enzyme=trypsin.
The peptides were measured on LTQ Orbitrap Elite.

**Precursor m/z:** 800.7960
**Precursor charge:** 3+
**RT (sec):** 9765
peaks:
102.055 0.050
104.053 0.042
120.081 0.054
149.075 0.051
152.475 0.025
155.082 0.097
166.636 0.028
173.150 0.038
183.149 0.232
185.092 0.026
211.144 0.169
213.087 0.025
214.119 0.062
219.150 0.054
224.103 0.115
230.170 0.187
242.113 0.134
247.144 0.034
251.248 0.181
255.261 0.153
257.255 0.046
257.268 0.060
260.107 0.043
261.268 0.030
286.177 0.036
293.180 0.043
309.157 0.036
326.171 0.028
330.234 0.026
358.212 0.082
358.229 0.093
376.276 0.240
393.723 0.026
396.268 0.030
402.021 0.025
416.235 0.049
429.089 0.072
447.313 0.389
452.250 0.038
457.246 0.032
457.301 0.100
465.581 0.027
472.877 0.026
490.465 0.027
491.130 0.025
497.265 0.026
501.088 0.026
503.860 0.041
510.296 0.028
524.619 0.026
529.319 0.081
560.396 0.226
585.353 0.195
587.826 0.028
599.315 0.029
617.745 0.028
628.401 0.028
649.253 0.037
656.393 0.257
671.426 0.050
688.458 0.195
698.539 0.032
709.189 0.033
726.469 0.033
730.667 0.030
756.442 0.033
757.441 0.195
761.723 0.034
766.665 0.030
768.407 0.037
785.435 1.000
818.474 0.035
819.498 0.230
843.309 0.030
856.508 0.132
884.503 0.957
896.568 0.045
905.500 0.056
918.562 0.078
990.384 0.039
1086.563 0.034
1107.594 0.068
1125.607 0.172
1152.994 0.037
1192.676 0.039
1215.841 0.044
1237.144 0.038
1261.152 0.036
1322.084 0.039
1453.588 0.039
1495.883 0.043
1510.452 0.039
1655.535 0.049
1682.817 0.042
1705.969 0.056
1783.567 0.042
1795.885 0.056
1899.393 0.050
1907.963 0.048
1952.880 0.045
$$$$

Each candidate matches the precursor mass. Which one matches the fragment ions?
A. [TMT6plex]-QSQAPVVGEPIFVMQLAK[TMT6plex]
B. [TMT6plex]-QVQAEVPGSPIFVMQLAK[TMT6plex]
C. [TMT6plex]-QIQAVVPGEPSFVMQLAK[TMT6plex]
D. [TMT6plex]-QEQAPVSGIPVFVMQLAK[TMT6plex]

B ([TMT6plex]-QVQAEVPGSPIFVMQLAK[TMT6plex]). Matched b and y ions stand at 8 for A, 13 for B, 7 for C and 7 for D.

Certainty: confident, 99%
Peak assignments: 376.276 = y1+, 447.313 = y2+, 560.396 = y3+, 688.458 = y4+, 819.498 = y5+, 918.562 = y6+, 358.229 = b1+, 457.301 = b2+, 585.353 = b3+, 656.393 = b4+, 785.435 = b5+, 884.503 = b6+, 1125.607 = b9+, 671.426 = y4-NH3+, 768.407 = b5-NH3+, 1107.594 = b9-H2O+, 330.234 = a1+, 628.401 = a4+, 757.441 = a5+, 856.508 = a6+, 155.082 = int. PG, 183.149 = int. PI-CO, 185.092 = int. SP, 211.144 = int. PI, 219.150 = int. FV-CO, 224.103 = int. PGS-H2O, 242.113 = int. PGS, 247.144 = int. FV, 260.107 = int. MQ, 326.171 = int. EVP, 358.212 = int. PIF, 452.250 = int. PGSPI, 599.315 = int. PGSPIF, 102.055 = Imm-E, 104.053 = Imm-M, 120.081 = Imm-F, 230.170 = tag ion